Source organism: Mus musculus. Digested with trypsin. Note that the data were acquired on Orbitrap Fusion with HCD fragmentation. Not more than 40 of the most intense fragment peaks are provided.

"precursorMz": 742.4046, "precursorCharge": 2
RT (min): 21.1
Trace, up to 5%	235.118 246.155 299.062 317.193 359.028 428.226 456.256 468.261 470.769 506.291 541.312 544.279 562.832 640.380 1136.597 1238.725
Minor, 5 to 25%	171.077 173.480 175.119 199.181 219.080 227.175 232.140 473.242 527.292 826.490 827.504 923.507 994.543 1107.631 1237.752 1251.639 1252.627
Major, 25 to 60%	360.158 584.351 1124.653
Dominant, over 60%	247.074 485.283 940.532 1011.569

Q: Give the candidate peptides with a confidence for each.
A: DMLLANK(gg)VPAAAR
Estimated probability: 99%

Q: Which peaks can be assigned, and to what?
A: y1 = 175.12, int LL-CO = 199.18, a2 = 219.08, int LL = 227.18, y2 = 246.16, b2 = 247.07, y3 = 317.19, b3 = 360.16, int ANK(gg) = 428.23, int NK(gg)V = 456.26, y5-NH3 = 468.26, y8²⁺ = 470.77, b4 = 473.24, y5 = 485.28, y9²⁺ = 506.29, int ANK(gg)V = 527.29, int LANK(gg) = 541.31, b5 = 544.28, y10²⁺ = 562.83, y6 = 584.35, y7 = 826.49, y8-NH3 = 923.51, y8 = 940.53, y9-NH3 = 994.54, y9 = 1011.57, y10-NH3 = 1107.63, y10 = 1124.65